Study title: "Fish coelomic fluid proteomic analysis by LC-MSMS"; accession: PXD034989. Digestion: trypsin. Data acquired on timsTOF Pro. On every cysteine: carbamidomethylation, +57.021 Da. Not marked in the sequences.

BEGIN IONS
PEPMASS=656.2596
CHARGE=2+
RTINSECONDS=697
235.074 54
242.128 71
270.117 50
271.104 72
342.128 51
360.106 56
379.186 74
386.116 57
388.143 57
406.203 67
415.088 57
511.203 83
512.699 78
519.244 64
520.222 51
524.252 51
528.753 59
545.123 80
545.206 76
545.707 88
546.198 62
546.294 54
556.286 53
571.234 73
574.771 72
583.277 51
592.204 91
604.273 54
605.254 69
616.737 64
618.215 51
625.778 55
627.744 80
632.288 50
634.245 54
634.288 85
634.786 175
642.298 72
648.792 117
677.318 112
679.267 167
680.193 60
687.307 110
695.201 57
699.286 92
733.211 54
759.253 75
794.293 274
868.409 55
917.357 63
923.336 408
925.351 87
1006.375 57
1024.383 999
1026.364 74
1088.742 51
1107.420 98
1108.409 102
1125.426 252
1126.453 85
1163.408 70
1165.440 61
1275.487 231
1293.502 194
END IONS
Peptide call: WTTEDCNEEK (0.99)
Mods: only the fixed ones; Calculated monoisotopic mass: 1310.5085 Da; Mass error: -2.9 ppm; Bonds covered: 5 of 9; Order not shown by the fragments: C6-K10
Peak assignments:
| m/z | ion |
|---|---|
| 679.267 | y5 |
| 794.293 | y6 |
| 923.336 | y7 |
| 1024.383 | y8 |
| 512.699 | y8(2+) |
| 1125.426 | y9 |
| 1006.375 | y8-18 |
| 1107.420 | y9-18 |
| 1108.409 | y9-17 |